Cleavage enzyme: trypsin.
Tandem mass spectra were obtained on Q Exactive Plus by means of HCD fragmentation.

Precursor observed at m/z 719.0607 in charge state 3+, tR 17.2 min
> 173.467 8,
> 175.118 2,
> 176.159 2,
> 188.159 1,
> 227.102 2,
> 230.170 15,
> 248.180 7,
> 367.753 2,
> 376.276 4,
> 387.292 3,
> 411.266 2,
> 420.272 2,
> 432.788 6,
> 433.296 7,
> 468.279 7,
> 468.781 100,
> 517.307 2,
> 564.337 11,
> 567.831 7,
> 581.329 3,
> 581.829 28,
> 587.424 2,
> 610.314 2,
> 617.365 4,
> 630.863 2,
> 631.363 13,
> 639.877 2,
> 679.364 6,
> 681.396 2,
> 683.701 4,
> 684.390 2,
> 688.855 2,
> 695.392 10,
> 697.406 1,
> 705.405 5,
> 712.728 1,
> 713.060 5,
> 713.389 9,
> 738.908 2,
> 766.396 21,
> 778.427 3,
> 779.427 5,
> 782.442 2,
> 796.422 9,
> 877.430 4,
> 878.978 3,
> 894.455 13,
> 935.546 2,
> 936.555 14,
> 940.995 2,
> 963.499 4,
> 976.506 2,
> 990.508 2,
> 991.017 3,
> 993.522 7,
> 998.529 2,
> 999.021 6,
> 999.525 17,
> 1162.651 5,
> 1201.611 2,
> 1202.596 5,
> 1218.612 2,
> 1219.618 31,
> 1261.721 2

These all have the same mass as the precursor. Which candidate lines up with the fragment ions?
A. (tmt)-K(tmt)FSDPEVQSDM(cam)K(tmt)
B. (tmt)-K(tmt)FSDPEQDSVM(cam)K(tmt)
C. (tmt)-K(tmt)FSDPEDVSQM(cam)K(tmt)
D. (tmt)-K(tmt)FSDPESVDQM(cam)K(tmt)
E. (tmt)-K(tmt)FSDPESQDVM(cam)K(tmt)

It's A: (tmt)-K(tmt)FSDPEVQSDM(cam)K(tmt).

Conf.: good
Fragment annotation: 376.28 -> y1; 564.34 -> y2; 679.36 -> y3; 766.40 -> y4; 894.46 -> y5; 993.52 -> y6; 1219.62 -> y8; 610.31 -> y8^2; 587.42 -> b1; 367.75 -> b2^2; 411.27 -> b3^2; 936.56 -> b4; 468.78 -> b4^2; 517.31 -> b5^2; 1162.65 -> b6; 581.83 -> b6^2; 1261.72 -> b7; 631.36 -> b7^2; 695.39 -> b8^2; 738.91 -> b9^2; 796.42 -> b10^2; 877.43 -> y5-17; 1201.61 -> y8-18; 1202.60 -> y8-17; 713.06 -> prec-18^3; 713.39 -> prec-17^3; 227.10 -> int. PE; 230.17 -> tag ion